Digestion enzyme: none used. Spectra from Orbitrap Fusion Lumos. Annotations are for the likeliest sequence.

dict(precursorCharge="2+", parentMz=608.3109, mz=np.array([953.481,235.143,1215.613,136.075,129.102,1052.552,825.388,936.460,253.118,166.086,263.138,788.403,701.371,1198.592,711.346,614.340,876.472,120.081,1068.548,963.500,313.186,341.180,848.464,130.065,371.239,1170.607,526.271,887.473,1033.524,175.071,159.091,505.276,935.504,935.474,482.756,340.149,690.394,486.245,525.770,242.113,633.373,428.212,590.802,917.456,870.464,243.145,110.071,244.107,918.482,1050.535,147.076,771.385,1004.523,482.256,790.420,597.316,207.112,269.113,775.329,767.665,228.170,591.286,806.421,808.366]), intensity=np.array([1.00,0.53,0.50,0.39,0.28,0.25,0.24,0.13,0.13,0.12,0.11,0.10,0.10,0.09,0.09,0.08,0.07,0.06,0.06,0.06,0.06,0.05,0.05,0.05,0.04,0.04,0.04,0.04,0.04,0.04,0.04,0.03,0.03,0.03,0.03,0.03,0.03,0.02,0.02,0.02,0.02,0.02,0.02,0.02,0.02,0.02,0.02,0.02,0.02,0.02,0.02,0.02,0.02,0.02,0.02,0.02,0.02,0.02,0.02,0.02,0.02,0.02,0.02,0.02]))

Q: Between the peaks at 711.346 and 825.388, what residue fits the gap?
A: The residue matching the gap of 114.042 is asparagine (N), residue mass 114.043.

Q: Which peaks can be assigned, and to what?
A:
120.081  imm F
136.075  imm Y
147.076  int SS-CO
159.091  imm W
166.086  y1
175.071  int SS
228.170  int VK
235.143  a2
243.145  int KN
244.107  int GW
253.118  y2
263.138  b2
340.149  y3
371.239  int KNK
482.256  b8++
486.245  int NKGW
505.276  b4
525.770  b9++
633.373  b5
690.394  b6
711.346  y6
808.366  y7-NH3
825.388  y7
876.472  b7
935.474  y8-H2O
935.504  a8
936.460  y8-NH3
953.481  y8
963.500  b8
1050.535  b9
1052.552  y9
1215.613  p

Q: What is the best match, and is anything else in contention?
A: YVKNKGWSSF
Reliability: 99%
Other possibilities: none found

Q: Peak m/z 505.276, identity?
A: The m/z 505.276 peak is b4, meaning the first 4 residues (YVKN), charge 1+.

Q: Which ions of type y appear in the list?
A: y1, y2, y3, y6, y7, y8 and y9.